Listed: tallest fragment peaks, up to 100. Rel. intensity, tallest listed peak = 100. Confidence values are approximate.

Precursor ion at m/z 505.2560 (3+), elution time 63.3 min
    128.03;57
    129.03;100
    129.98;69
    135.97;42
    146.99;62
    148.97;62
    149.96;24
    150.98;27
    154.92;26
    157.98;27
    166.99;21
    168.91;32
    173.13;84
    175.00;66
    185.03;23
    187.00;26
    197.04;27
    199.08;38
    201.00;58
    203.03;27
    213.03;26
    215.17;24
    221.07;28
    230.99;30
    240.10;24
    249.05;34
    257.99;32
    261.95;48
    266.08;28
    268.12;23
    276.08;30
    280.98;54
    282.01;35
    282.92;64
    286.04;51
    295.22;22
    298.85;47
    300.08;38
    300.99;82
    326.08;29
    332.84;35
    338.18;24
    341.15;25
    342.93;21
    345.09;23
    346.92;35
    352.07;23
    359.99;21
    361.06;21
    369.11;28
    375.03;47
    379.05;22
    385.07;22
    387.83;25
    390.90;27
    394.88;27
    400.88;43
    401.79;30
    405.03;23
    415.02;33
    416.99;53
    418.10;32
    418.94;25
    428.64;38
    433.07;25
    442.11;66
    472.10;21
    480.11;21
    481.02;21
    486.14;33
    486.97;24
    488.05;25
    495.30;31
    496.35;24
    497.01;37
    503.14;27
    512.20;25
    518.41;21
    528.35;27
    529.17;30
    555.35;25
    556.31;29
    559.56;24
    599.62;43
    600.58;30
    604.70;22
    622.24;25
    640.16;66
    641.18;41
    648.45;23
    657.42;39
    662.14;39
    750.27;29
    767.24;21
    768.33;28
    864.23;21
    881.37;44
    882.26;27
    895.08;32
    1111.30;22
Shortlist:
- VTN(+0.98)STELQHQLDK, very high
Elemental formula: C63H104N18O25 | Error: +2.8 ppm | Matched intensity: 18% | Bonds covered: 10 of 12 | From protein: Early endosome antigen 1 (EEA1, Q15075) | Location: 473-485 | Measured neutral mass: 1512.746 Da | Order not shown by the fragments: V1-T2, T5-E6
Annotated peaks:
146.99: y(1)+
201.00: b(2)+
261.95: y(2)+
375.03: y(3)+
385.07: b(4)-H2O+ or y(6)++
486.14: b(5)-H2O+ or y(4)-NH3+
503.14: y(4)+
556.31: y(9)++
599.62: y(10)++
622.24: y(5)-H2O+
640.16: y(5)+
657.42: y(11)++
750.27: y(6)-H2O+
768.33: y(6)+
881.37: y(7)+
882.26: y(7)+ iso1

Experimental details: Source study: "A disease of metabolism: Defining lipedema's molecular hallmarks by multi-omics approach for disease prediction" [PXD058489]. The analysed material came from Homo sapiens. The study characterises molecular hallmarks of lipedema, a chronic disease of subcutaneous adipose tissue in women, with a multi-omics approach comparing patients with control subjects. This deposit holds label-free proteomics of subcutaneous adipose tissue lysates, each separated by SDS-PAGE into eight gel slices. The proteins were cleaved with trypsin. The data come from Orbitrap Fusion Lumos. Fragment masses are of low resolution, good to about 0.5 m/z.